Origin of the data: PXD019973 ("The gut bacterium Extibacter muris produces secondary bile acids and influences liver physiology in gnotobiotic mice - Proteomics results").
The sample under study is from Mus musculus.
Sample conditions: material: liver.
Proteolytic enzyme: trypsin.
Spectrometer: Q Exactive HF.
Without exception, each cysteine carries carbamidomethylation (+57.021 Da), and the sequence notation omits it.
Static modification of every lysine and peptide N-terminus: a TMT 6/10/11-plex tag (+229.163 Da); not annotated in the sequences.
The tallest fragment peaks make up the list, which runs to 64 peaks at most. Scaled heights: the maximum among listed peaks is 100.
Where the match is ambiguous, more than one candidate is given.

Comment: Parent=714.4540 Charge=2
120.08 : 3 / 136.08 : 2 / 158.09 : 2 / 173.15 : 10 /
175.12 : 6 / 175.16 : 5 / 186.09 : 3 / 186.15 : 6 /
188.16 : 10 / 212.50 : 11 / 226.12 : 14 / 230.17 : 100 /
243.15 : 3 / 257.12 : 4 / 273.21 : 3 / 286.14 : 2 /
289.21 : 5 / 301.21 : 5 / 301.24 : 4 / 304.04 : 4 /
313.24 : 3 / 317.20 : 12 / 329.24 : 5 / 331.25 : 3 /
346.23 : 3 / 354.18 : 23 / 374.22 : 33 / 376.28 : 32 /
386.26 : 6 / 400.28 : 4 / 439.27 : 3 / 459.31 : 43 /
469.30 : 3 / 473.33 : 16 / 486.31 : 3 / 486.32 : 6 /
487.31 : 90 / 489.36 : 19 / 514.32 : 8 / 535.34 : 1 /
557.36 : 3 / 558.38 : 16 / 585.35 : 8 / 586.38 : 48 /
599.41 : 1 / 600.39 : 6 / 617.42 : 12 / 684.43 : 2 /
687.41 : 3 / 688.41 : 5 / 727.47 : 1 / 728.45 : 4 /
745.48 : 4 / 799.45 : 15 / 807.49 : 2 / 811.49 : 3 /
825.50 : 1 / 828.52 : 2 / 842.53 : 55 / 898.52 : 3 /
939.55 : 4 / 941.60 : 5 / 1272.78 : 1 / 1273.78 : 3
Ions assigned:
mz,ion
376.28,y1 +K
489.36,y2 +I
617.42,y3 +Q
745.48,y4 +Q
842.53,y5 +P
941.60,y6 +V
317.20,b1 +S
374.22,b2 +G
487.31,b3 +L
586.38,b4 +V
811.49,b6 +PQ
939.55,b7 +Q
599.41,y3-H2O
600.39,y3-NH3
727.47,y4-H2O
728.45,y4-NH3
825.50,y5-NH3
469.30,b3-H2O
289.21,a1
346.23,a2
459.31,a3
558.38,a4
226.12,int(PQ)
257.12,int(QQ)
354.18,int(PQQ)
230.17,intact tag
ID: SGLVPQQIK
Confidence: very high, 99%
Mods: only the fixed ones
Monoisotopic mass: 1426.8913 Da
Backbone bonds with an ion: 8 of 8
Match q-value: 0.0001
Stretches of unproven order: none